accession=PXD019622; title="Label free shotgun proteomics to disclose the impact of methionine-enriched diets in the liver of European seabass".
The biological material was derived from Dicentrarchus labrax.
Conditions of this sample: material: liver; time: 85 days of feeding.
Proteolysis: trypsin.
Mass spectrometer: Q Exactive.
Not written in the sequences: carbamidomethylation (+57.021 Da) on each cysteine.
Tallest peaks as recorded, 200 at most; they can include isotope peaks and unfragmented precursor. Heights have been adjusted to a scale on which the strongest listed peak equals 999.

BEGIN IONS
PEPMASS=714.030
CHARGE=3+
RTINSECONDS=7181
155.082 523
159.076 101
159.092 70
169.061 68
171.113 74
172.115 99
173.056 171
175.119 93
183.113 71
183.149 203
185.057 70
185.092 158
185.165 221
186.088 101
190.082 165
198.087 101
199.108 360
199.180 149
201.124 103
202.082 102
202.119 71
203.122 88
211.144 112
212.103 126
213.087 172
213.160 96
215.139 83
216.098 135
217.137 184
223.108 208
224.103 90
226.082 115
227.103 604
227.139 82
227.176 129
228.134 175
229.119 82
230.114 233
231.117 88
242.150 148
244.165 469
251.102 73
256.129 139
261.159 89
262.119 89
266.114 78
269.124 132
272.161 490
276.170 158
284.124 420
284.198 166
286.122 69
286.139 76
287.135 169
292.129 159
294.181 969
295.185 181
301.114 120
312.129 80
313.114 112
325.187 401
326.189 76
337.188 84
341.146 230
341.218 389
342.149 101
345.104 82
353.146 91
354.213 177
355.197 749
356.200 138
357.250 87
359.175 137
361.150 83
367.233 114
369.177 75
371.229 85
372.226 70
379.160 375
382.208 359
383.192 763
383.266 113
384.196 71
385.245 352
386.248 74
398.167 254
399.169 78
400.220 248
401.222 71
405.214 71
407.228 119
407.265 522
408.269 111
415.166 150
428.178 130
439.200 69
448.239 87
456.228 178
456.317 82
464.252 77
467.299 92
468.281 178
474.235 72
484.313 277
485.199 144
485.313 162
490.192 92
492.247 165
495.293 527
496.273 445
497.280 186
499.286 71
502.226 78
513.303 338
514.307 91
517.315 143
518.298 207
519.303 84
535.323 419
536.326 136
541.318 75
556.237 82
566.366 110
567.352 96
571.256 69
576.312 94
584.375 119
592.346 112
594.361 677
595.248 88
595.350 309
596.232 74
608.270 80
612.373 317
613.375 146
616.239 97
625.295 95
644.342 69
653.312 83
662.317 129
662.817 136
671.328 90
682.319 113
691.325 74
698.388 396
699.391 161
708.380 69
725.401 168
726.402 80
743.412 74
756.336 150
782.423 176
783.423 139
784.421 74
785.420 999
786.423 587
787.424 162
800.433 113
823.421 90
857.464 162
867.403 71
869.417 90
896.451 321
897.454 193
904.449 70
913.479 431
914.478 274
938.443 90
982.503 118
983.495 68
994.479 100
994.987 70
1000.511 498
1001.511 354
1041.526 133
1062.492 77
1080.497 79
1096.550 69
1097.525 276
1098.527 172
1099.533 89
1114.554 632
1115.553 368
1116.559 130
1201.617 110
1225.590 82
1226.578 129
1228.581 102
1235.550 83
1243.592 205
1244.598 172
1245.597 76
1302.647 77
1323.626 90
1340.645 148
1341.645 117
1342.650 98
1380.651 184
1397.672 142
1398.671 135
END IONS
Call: QTGLLVMGPENSQSYQLFK
Certainty: 0.99
Modified residues: none | Calculated mass: 2139.0670 Da | Share of listed intensity explained: 69%
What each peak is: [(155.082, "internal GP"), (159.076, "internal TG"), (171.113, "internal GL"), (185.165, "internal LV-CO"), (198.087, "internal SQ-H2O"), (199.108, "internal PE-CO"), (199.180, "internal LL-CO"), (202.082, "internal NS"), (202.119, "a2"), (203.122, "internal VM-CO"), (212.103, "b2-H2O"), (213.087, "b2-NH3"), (213.160, "internal LV"), (216.098, "internal SQ"), (223.108, "internal SY-CO"), (227.103, "internal PE"), (227.176, "internal LL"), (230.114, "b2"), (231.117, "internal VM"), (242.150, "internal QL"), (251.102, "internal SY"), (261.159, "internal LF"), (266.114, "internal GPE-H2O"), (269.124, "b3-H2O"), (272.161, "internal TGL"), (276.170, "y2-H2O"), (284.124, "internal GPE"), (284.198, "internal GLL"), (286.122, "internal MGP"), (287.135, "b3"), (292.129, "internal YQ"), (294.181, "y2"), (295.185, "y2 isotope"), (341.146, "internal PEN"), (342.149, "internal PEN isotope"), (361.150, "internal QSY-H2O"), (372.226, "a4"), (379.160, "internal QSY"), (382.208, "b4-H2O"), (383.192, "b4-NH3"), (383.266, "internal GLLV"), (384.196, "b4-NH3 isotope"), (385.245, "internal TGLL"), (386.248, "internal TGLL isotope"), (398.167, "internal GPEN"), (399.169, "internal GPEN isotope"), (400.220, "b4"), (401.222, "internal LVMG"), (405.214, "internal YQL"), (407.265, "y3"), (408.269, "y3 isotope"), (415.166, "internal MGPE"), (428.178, "internal PENS"), (448.239, "y7-H2O++"), (492.247, "y8-NH3++"), (495.293, "b5-H2O"), (496.273, "b5-NH3"), (497.280, "b5-NH3 isotope"), (513.303, "b5"), (514.307, "b5 isotope"), (517.315, "y4-H2O"), (518.298, "y4-NH3"), (519.303, "y4-NH3 isotope"), (535.323, "y4"), (536.326, "y4 isotope"), (556.237, "internal PENSQ"), (584.375, "a6"), (594.361, "b6-H2O"), (595.350, "b6-NH3"), (612.373, "b6"), (613.375, "b6 isotope"), (662.317, "y11-NH3++"), (662.817, "y11-NH3++ isotope"), (698.388, "y5"), (699.391, "y5 isotope"), (725.401, "b7-H2O"), (726.402, "b7-H2O isotope"), (743.412, "b7"), (782.423, "b8-H2O"), (783.423, "b8-H2O isotope"), (784.421, "b8-H2O 2nd isotope"), (785.420, "y6"), (786.423, "y6 isotope"), (787.424, "y6 2nd isotope"), (800.433, "b8"), (896.451, "y7-NH3"), (897.454, "y7-NH3 isotope"), (913.479, "y7"), (914.478, "y7 isotope"), (982.503, "y8-H2O"), (1000.511, "y8"), (1001.511, "y8 isotope"), (1096.550, "y9-H2O"), (1097.525, "y9-NH3"), (1098.527, "y9-NH3 isotope"), (1099.533, "y9-NH3 2nd isotope"), (1114.554, "y9"), (1115.553, "y9 isotope"), (1116.559, "y9 2nd isotope"), (1225.590, "y10-H2O"), (1226.578, "y10-NH3"), (1243.592, "y10"), (1244.598, "y10 isotope"), (1245.597, "y10 2nd isotope"), (1323.626, "y11-NH3"), (1340.645, "y11"), (1341.645, "y11 isotope"), (1342.650, "y11 2nd isotope"), (1380.651, "y12-NH3"), (1397.672, "y12"), (1398.671, "y12 isotope")]